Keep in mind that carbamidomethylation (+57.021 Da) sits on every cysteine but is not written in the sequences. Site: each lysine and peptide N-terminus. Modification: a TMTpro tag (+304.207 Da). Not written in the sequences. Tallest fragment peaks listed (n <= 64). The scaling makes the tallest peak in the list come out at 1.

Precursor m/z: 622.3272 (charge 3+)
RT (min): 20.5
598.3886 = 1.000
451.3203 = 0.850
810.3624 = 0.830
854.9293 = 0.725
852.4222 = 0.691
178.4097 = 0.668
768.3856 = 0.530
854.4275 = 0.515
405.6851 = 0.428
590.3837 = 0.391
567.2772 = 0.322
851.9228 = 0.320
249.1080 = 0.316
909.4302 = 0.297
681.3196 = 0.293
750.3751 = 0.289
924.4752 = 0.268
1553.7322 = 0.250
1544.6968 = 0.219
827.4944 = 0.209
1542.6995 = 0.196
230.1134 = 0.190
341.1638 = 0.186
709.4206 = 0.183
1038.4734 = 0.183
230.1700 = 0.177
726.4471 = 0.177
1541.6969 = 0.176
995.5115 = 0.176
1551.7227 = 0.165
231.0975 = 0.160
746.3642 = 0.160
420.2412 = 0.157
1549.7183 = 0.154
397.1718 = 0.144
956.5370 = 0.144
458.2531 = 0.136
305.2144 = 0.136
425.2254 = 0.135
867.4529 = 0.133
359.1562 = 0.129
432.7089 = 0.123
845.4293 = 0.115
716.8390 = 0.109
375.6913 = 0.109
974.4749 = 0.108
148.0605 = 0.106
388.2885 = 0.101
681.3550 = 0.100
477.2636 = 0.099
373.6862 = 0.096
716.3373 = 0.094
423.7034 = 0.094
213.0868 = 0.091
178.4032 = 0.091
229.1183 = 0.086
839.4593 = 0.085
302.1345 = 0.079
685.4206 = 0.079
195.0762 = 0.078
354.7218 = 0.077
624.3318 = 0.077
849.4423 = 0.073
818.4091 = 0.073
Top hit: DM[+15.9949]NEVETQFK (confident)
Modifications: oxidation on M2
Formula: C68[13C]14H131N15[15N]4O27S
Precursor mass error: +3.4 ppm
Matched intensity: 35%
Cleavages seen: 9 of 9
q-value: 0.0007
Protein: Endoplasmic reticulum aminopeptidase 1 (ERAP1, Q9NZ08)
Position in protein: 691-700
Stretches of unproven order: none
Annotation:
- 451.3203: y1 +K
- 598.3886: y2 +F
- 726.4471: y3 +Q
- 827.4944: y4 +T
- 956.5370: y5 +E
- 420.2412: b1 +D
- 567.2772: b2 +M[+15.9949]
- 681.3196: b3 +N
- 810.3624: b4 +E
- 909.4302: b5 +V
- 1038.4734: b6 +E
- 709.4206: y3-NH3
- 746.3642: b4-CH4SO
- 845.4293: b5-CH4SO
- 974.4749: b6-CH4SO
- 359.1562: internal ETQ
- 305.2144: cleaved tag

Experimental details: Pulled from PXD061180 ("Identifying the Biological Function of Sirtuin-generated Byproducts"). The sample under study is from Homo sapiens. enzyme=trypsin. MS/MS on Orbitrap Fusion Lumos, fragmentation by HCD.